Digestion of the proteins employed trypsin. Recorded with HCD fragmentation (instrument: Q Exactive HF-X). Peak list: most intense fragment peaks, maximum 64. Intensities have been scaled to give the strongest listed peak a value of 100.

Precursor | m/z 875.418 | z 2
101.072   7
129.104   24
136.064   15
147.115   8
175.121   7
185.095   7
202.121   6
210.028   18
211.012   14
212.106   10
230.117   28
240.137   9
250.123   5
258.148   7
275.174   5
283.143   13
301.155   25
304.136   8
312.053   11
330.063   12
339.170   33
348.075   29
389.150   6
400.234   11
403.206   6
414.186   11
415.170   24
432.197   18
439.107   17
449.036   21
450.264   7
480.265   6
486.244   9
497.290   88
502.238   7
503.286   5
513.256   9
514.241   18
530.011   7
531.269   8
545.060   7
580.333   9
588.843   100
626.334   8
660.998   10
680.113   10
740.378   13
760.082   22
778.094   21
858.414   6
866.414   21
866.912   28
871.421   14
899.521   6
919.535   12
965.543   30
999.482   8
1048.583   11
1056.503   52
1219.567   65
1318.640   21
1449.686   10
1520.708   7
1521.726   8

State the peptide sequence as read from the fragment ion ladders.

The neutral mass of the precursor (m/z 875.418, 2+) is 1748.821 Da.

Here is the y series, read from the C-terminus and starting from water plus a proton (19.018):
y1 175.121: +156.103 = R
y? 400.234: +225.113 = possibly P + Q
y? 497.290: +97.056 = P
y? 626.334: +129.044 = E
y? 740.378: +114.044 = N
y? 871.421: +131.043 = M
y? 999.482: +128.061 = Q
y? 1056.503: +57.021 = G
y? 1219.567: +163.064 = Y
y? 1318.640: +99.073 = V
y? 1449.686: +131.046 = M
y? 1520.708: +71.022 = A
The gap from the last y ion to the whole peptide (MH+) is 229.12, which corresponds to possibly Q + T

b ladder as read from the N-terminus, with a proton (1.007) as the base:
b2 230.117: +229.110 = possibly Q + T
b3 301.155: +71.038 = A
b4 432.197: +131.042 = M
b5 531.269: +99.072 = V

Reading, N- to C-terminus: [gap 229.110]AMVYGQMNEP[gap 225.113]R (unresolved stretches are given as masses).

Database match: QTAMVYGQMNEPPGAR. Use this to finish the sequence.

The gap of 229.110 is QT, calculated 229.106.
The gap of 225.113 is PGA, calculated 225.111.
Total: 1748.797 Da calculated, 1748.821 Da from the precursor.

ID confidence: 0.99
Peak assignments:
mz,ion
101.072,a1
175.121,y1
202.121,a2
212.106,b2-H2O
230.117,b2
283.143,b3-H2O
301.155,b3
304.136,internal-TAM
400.234,y4
403.206,internal-TAMV
414.186,b4-H2O
415.170,b4-NH3
432.197,b4
480.265,y5-NH3
497.290,y5
513.256,b5-H2O
514.241,b5-NH3
531.269,b5
626.334,y6
740.378,y7
866.414,p-H2O++
866.912,p-NH3++
871.421,y8
999.482,y9
1056.503,y10
1219.567,y11
1318.640,y12
1449.686,y13
1520.708,y14